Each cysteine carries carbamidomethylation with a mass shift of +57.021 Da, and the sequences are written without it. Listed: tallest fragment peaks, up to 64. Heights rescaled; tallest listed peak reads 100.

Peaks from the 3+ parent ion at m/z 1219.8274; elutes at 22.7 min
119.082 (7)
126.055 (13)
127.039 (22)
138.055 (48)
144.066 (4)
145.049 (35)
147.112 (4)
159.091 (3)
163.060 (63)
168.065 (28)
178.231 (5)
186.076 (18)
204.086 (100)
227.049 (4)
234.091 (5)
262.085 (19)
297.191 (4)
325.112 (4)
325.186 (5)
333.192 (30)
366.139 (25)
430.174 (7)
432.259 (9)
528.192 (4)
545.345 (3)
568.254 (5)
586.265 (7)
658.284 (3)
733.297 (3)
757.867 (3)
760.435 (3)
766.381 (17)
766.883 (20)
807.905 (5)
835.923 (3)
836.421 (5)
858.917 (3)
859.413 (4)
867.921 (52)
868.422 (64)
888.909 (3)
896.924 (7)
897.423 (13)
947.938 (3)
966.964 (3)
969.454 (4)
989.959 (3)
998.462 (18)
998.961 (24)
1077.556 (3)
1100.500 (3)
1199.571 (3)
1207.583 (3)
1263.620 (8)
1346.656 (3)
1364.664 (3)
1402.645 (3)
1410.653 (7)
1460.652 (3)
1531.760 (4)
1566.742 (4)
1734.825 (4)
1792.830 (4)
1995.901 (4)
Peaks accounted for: y1+ +K (147.11) | y2+ +W (333.19) | y3+ +V (432.26) | y4+ +L (545.35) | y6+ +NT (760.44) | y10+ (1207.58) | y14+ (1531.76) | y14++ (766.38) | b2+ +TC (262.09) | b4+ +PA (430.17) | b6+ +GV (586.27) | b7+ +M[Oxidation] (733.30) | b14+ (1460.65) | y14-NH3++ (757.87) | b6-H2O+ (568.25) | a2+ (234.09) | oxonium HexNAc fragment (138.06) | oxonium HexNAc fragment (144.07) | oxonium HexNAc-2H2O (168.07) | oxonium HexNAc-H2O (186.08) | oxonium HexNAc (204.09) | oxonium HexHexNAc (366.14) | oxonium Hex2HexNAc (528.19) | Y0++ (896.92) | Y1++ (998.46) | Y0+ (1792.83) | Y1+ (1995.90) | int. PAGV (325.19) | W immonium (159.09) | y14++ isotope (766.88) | Y0++ isotope (897.42) | Y1++ isotope (998.96)
Sequence: TCPAGVM[Oxidation]GEN[Glycan:HexNAc2Hex9]NTLVWK, probability 90%
Modified residues: oxidation on M7 and an N-glycan of composition HexNAc2Hex9 on N10
Molecular formula: C146H237N23O80S2
Precursor mass error: -0.6 ppm
Share of listed intensity explained: 56%
Bonds covered: 9 of 15
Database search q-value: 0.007
Source protein: Epidermal growth factor receptor (EGFR, P00533)
Organism: Homo sapiens

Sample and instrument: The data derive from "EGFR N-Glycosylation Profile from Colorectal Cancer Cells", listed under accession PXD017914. This one is from Homo sapiens. Sample conditions: material: EGFR immunoprecipitate from colorectal cancer cells (in-gel digest); extract: EGFR immunoprecipitation, ~170 kDa gel band. Digestion of the proteins employed trypsin. The fragmentation method was HCD, and the measurements were made on Orbitrap Fusion.